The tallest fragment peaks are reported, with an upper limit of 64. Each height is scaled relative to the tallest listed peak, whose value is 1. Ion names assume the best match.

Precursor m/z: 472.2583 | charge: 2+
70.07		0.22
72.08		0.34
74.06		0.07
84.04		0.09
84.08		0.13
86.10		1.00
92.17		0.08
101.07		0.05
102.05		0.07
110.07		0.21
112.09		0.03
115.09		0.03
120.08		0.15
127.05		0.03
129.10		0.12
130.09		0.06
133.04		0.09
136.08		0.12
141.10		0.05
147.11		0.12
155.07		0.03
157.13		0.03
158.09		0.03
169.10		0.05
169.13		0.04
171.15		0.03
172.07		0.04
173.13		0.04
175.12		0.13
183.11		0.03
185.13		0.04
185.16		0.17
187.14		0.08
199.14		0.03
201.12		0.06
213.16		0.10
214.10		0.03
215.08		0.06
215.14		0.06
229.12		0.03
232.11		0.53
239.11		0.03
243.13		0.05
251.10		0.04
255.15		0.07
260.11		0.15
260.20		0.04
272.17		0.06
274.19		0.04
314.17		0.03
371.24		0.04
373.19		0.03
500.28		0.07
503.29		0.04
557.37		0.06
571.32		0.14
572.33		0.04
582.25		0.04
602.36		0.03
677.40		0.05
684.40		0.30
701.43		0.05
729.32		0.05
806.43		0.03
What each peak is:
mz,ion
70.07,Imm-P
72.08,Imm-V
84.04,Imm-E-H2O
86.10,Imm-L/I
102.05,Imm-E
112.09,Imm-R-NH3
133.04,a1+
157.13,internal LA-CO
158.09,y1-NH3+
175.12,y1+
185.13,internal LA
185.16,internal VL-CO
201.12,internal EV-CO
213.16,internal VL
229.12,internal EV
232.11,a2+
255.15,y2-NH3+
260.11,b2+
272.17,y2+
314.17,internal LAE
371.24,y3+
373.19,b3+
500.28,y4+
571.32,y5+
684.40,y6+
Candidates, best first: {"C(cam)VLAEVPR": "99%"}
PTMs: carbamidomethylation on C1; Precursor error: +6.7 ppm; Backbone bonds with an ion: 6 of 7; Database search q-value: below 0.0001; Protein's organism: Mus musculus; Stretches of unproven order: C1-V2

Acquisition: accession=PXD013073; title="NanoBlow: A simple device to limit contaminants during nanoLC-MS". This one is from Mus musculus. Cleavage enzyme: trypsin. Fragmentation was carried out by HCD, with Q Exactive as the instrument.